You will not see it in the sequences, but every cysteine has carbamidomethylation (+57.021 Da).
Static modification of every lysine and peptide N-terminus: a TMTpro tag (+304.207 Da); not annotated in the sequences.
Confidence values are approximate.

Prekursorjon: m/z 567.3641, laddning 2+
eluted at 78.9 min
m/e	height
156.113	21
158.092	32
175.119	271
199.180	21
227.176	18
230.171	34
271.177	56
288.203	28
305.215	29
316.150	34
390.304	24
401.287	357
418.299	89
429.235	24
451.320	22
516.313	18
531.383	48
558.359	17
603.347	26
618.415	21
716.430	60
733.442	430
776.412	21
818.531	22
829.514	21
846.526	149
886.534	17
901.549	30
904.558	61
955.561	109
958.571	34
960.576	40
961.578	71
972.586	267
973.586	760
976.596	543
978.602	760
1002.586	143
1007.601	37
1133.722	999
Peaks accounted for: 175.119 (y1), 288.203 (y2), 401.287 (y3), 516.313 (y4), 603.347 (y5), 716.430 (y6), 418.299 (b1), 531.383 (b2), 618.415 (b3), 733.442 (b4), 846.526 (b5), 158.092 (y1-NH3), 271.177 (y2-NH3), 390.304 (a1), 818.531 (a5), 558.359 (parent-H2O²⁺), 1133.722 (parent), 316.150 (ISD internal), 429.235 (ISDL internal), 305.215 (cleaved tag)
Candidates, best first:
1) IISDLIR (confidence 0.60)
2) LISDIIR (confidence 0.35)
The I/L forms fit the peaks equally well.
Neutral mass: 1132.714 Da

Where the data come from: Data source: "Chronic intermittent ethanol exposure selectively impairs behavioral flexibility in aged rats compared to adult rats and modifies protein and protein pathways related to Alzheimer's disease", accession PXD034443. The sample analysed here came from Rattus norvegicus. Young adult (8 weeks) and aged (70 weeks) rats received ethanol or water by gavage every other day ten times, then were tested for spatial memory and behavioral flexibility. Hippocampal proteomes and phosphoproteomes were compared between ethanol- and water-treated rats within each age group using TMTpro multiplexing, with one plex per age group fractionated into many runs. Recorded for this sample: material: hippocampus; time: young adult (8 weeks old at start); tmt mix: ethanol gavage and water gavage rats; fraction: 11. The digesting enzyme was trypsin. Mass spectrometer: Q Exactive HF.